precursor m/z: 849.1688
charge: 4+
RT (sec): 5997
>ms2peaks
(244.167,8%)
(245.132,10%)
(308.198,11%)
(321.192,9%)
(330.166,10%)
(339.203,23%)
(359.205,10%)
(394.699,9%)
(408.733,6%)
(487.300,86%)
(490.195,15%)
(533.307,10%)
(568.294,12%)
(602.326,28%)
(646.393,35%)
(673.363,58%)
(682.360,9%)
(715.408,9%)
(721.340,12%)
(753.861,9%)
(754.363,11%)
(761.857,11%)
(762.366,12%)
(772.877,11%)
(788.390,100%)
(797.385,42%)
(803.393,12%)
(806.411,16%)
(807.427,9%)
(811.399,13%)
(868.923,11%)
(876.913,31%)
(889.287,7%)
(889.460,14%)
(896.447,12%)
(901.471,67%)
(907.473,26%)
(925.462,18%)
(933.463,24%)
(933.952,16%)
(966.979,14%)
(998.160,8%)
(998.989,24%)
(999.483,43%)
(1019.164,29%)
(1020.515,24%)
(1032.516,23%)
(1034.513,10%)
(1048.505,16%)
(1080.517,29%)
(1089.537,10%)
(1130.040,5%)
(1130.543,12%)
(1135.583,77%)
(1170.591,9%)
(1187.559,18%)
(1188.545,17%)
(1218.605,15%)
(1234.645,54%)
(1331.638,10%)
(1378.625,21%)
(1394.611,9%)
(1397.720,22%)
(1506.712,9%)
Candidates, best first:
#1 LPQPPIC(+57.02)TIDVYM(+15.99)IMVKC(+57.02)WMIDADSRPK, probability 60%
#2 LPQPPIC(+57.02)TIDVYMIM(+15.99)VKC(+57.02)WMIDADSRPK, probability 35%
Localization is not certain.
Source protein: Epidermal growth factor receptor (EGFR, P00533); Residues: 933-960
Labelled peaks, assuming the first:
| m/z | ion |
|---|---|
| 244.17 | y2 |
| 245.13 | internal IM |
| 308.20 | internal PPI |
| 321.19 | b3-18 |
| 330.17 | internal TID |
| 339.20 | b3 |
| 394.70 | y7^2+ |
| 487.30 | y4 |
| 490.20 | internal C(+57.02)TID |
| 533.31 | b5 |
| 602.33 | y5 |
| 646.39 | b6 |
| 673.36 | y6 |
| 682.36 | internal PPIC(+57.02)TI |
| 753.86 | y12^2+ |
| 754.36 | y12^2+ M+1 |
| 788.39 | y7 |
| 803.39 | y13^2+ |
| 806.41 | b7 |
| 868.92 | y14^2+ |
| 889.46 | b8-18 |
| 901.47 | y8 |
| 907.47 | b8 |
| 925.46 | y15^2+ |
| 966.98 | y16-64^2+ |
| 998.99 | y16^2+ |
| 999.48 | y16^2+ M+1 |
| 1019.16 | y25^3+ |
| 1032.52 | y9 |
| 1048.51 | y17-64^2+ |
| 1080.52 | y17^2+ |
| 1130.04 | y18^2+ |
| 1130.54 | y18^2+ M+1 |
| 1135.58 | b10 |
| 1187.56 | y19^2+ |
| 1218.61 | y10 |
| 1234.65 | b11 |
| 1378.63 | y11 |
| 1397.72 | b12 |
| 1506.71 | y12 |

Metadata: The sample comes from Homo sapiens. Conditions of this sample: material: cells; genotype: EGFR S1039A; extract: EGFR immunoprecipitate; method: AP-MS, Q Exactive. Enzymatic digestion was performed using trypsin. Fragmentation: HCD.